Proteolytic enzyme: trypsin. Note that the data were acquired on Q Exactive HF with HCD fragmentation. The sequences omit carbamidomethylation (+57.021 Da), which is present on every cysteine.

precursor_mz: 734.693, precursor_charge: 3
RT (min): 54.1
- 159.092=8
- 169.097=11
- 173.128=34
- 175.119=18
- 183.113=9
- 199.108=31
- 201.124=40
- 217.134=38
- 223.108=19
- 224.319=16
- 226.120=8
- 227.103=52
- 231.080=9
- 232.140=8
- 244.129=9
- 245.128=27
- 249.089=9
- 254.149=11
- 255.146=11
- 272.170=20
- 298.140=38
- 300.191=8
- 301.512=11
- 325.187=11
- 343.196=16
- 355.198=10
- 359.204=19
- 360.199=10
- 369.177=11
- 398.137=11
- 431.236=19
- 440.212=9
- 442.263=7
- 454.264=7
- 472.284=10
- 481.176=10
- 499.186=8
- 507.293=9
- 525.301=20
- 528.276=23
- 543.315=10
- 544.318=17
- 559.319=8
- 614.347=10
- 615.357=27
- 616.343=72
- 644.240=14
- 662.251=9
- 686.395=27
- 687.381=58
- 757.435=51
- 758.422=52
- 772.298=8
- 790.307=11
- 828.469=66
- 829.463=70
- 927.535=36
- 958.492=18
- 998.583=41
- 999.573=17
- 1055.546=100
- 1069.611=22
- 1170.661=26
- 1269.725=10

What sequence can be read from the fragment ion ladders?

From precursor m/z 734.693 and charge 3+, the neutral mass comes to 2201.057 Da.

y ladder, read from the C-terminal end, beginning with water plus a proton (19.018):
y1 175.119: +156.101 = R
y2 272.170: +97.051 = P
y3 359.204: +87.034 = S
y4 472.284: +113.080 = L/I
y5 559.319: +87.035 = S
y6 616.343: +57.024 = G
y7 687.381: +71.038 = A
y8 758.422: +71.041 = A
y9 829.463: +71.041 = A
y10 958.492: +129.029 = E
y11 1055.546: +97.054 = P
From the last y ion to the intact peptide (MH+): 1146.52 = residues not identified by this step

The b ladder begins at 1.007 (a proton) and is read from the N-terminus:
b? 398.137: +397.130 = residues not identified by this step
b? 499.186: +101.049 = T
b? 662.251: +163.065 = Y
b? 790.307: +128.056 = Q

Across the two ladders, b 790.307 to the complement of y 1055.546: 357.22 = residues not identified by this step

That gives [gap 397.130]TYQ[gap 357.22]PEAAAGSLSPR; these steps do not settle the rest. Mass does not tell L from I, so L stands for either.

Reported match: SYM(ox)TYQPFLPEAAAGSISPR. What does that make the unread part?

- SYM(ox): calculated 397.131, observed 397.130
- PFL: calculated 357.205, observed 357.22
The whole peptide comes to 2201.046 Da, against 2201.057 measured.

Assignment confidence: firm, 99%
Annotation:
175.119	y1
272.170	y2
359.204	y3
472.284	y4
559.319	y5
616.343	y6
687.381	y7
758.422	y8
829.463	y9
958.492	y10
1055.546	y11
528.276	y11++
398.137	b3
499.186	b4
662.251	b5
790.307	b6
255.146	y2-NH3
481.176	b4-H2O
644.240	b5-H2O
772.298	b6-H2O
223.108	a2
298.140	internal PEA
369.177	internal PEAA
440.212	internal PEAAA